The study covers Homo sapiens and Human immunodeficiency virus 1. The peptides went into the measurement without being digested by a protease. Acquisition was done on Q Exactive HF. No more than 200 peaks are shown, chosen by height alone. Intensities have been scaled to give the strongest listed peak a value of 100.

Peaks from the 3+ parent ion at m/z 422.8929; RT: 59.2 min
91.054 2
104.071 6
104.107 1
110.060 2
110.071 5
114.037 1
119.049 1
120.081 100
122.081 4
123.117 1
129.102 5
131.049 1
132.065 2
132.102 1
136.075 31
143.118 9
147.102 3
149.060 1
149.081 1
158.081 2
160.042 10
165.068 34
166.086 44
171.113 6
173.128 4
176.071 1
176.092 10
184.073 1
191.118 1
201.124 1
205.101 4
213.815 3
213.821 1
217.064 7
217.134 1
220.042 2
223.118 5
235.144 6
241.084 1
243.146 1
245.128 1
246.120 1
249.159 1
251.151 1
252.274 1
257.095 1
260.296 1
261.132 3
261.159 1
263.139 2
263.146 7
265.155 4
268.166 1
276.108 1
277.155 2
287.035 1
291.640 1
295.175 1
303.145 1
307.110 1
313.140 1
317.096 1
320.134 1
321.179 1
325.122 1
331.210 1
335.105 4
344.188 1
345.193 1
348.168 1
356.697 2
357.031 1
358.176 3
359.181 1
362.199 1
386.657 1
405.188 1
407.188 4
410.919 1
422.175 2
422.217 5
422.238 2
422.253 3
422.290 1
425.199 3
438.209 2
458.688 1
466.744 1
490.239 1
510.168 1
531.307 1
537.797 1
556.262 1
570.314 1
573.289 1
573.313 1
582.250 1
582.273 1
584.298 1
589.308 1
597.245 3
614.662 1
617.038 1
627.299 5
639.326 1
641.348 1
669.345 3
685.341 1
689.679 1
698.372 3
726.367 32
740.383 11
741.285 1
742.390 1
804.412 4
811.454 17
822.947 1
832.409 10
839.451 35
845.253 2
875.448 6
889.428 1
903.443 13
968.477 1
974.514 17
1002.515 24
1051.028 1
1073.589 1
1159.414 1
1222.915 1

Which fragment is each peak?
ion	m/z
y1 +F	166.086
y2 +V	265.155
y9^2	584.298
b2 +VA	171.113
b5 +FDR	589.308
b6 +H	726.367
b7 +L	839.451
b8 +Y	1002.515
a2	143.118
a6	698.372
a7	811.454
a8	974.514
YV-CO internal	235.144
LY-CO internal	249.159
HL internal	251.151
YV internal	263.139
LY internal	277.155
AFDR internal	490.239
FDRH internal	556.262
RHLY internal	570.314
imm H	110.071
imm F	120.081
imm Y	136.075

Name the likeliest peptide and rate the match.
VAFDRHLYVF
Reliability: high

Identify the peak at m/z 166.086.
Ion y1 is the peak at m/z 166.086: the last residue (F), charge 1+.

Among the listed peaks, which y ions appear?
y1, y2 and y9.

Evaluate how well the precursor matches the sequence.
Using the theoretical m/z of 422.8925, one obtains an error of +0.9 ppm.